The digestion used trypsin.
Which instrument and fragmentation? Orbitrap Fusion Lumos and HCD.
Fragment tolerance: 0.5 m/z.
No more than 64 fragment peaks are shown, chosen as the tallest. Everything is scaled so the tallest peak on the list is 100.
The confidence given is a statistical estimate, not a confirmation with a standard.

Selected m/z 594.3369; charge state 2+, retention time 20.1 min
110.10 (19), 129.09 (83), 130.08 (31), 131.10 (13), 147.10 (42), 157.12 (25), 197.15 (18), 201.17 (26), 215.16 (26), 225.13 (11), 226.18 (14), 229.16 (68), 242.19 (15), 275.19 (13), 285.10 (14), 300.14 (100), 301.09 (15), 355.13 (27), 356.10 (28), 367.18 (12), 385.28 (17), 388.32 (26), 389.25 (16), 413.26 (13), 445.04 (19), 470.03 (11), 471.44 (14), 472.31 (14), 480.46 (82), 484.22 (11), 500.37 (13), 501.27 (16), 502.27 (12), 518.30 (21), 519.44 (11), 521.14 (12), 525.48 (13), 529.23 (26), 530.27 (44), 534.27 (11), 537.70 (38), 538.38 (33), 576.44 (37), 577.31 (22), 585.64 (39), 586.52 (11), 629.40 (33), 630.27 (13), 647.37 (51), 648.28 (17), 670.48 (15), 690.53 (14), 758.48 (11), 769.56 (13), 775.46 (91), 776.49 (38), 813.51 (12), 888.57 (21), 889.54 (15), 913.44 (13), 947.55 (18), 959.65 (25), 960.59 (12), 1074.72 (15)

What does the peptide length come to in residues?
Length: 10 residues.

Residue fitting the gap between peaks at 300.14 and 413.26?
Gap of 113.12 observed, consistent with residue mass 113.08 for leucine or isoleucine (L/I).

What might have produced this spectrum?
LDAIKEENKK
Probability correct: 0.99
Other contenders: n/a

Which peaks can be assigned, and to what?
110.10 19 n/a
129.09 83 y1-18
130.08 31 n/a
131.10 13 n/a
147.10 42 y1
157.12 25 n/a
197.15 18 n/a
201.17 26 a2
215.16 26 n/a
225.13 11 n/a
226.18 14 n/a
229.16 68 b2
242.19 15 n/a
275.19 13 y2
285.10 14 n/a
300.14 100 b3
301.09 15 n/a
355.13 27 n/a
356.10 28 n/a
367.18 12 n/a
385.28 17 a4
388.32 26 y6^2+
389.25 16 y3
413.26 13 b4
445.04 19 y7^2+
470.03 11 n/a
471.44 14 n/a
472.31 14 n/a
480.46 82 y8^2+
484.22 11 n/a
500.37 13 n/a
501.27 16 y4-17
502.27 12 n/a
518.30 21 y4
519.44 11 n/a
521.14 12 n/a
525.48 13 n/a
529.23 26 n/a
530.27 44 n/a
534.27 11 n/a
537.70 38 y9^2+
538.38 33 n/a
576.44 37 n/a
577.31 22 n/a
585.64 39 parent-18^2+
586.52 11 n/a
629.40 33 n/a
630.27 13 n/a
647.37 51 y5
648.28 17 y5 M+1
670.48 15 b6
690.53 14 n/a
758.48 11 y6-17
769.56 13 n/a
775.46 91 y6
776.49 38 y6 M+1
813.51 12 n/a
888.57 21 y7
889.54 15 y7 M+1
913.44 13 b8
947.55 18 n/a
959.65 25 y8
960.59 12 y8 M+1
1074.72 15 y9

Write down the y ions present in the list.
y1, y2, y3, y4, y5, y6, y7, y8 and y9.

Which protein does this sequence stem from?
CAAX prenyl protease (Tb09.211.0680, Q38E89), residues 416 to 425.

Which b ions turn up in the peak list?
b2, b3, b4, b6 and b8.